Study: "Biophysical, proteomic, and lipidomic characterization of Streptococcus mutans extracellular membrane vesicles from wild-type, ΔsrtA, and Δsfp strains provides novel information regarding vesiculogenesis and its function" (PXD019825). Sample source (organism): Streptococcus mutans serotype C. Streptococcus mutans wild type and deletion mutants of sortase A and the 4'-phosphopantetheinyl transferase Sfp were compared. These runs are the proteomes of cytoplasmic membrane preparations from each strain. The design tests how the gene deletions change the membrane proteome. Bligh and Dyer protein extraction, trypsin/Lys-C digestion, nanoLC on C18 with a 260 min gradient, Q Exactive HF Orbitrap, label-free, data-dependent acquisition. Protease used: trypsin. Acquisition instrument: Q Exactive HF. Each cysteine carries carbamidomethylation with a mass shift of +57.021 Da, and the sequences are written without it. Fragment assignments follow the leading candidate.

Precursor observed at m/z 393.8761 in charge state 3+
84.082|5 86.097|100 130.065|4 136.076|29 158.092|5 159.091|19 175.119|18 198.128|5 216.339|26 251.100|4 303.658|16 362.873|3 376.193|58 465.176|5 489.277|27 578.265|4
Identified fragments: 86.097 immonium L/I; 136.076 immonium Y; 158.092 y1-NH3+; 159.091 immonium W; 175.119 y1+; 376.193 y3+; 465.176 internal DYW; 489.277 y4+; 578.265 b4+
Possible identities:
* IDYWLISNR | 0.99
Modifications: none
Elemental formula: C55H82N14O15
Intensity explained: 80%
Backbone bonds with an ion: 4 of 8
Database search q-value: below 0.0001
Observed mass: 1178.606 Da